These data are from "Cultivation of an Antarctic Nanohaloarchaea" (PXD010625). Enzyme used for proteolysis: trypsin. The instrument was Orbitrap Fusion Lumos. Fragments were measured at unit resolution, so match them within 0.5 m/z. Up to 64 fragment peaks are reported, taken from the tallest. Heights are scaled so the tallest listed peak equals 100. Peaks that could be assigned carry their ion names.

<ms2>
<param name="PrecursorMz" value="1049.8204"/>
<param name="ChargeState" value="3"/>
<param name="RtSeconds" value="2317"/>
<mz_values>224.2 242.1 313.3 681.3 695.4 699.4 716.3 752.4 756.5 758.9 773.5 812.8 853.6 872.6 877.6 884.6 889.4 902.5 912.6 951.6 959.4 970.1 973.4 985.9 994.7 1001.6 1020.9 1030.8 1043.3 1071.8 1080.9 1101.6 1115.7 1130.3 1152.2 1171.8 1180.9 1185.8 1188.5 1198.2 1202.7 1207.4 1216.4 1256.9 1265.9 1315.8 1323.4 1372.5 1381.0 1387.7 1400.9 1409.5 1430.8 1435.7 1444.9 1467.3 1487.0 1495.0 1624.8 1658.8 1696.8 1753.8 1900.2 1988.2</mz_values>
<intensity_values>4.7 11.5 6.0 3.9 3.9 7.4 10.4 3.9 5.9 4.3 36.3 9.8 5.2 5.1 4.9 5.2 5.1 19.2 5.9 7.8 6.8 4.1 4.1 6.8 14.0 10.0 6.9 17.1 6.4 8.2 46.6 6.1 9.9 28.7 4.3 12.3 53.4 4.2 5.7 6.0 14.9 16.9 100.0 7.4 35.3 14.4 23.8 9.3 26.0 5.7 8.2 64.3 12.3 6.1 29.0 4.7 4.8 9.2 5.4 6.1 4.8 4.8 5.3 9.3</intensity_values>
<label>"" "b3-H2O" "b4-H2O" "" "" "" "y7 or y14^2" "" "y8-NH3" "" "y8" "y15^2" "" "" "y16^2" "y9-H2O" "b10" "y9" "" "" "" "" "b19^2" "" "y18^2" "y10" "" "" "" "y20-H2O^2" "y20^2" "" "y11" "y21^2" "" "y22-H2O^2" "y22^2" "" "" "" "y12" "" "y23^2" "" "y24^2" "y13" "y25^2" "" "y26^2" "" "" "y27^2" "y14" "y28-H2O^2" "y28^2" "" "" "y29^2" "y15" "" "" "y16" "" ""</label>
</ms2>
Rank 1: GTTAGDDVATVTASFEH[Carbamidomethyl]DLSNVEGPAGTTNR
P(correct): 0.80
Alternatives: another sequence or form 0.20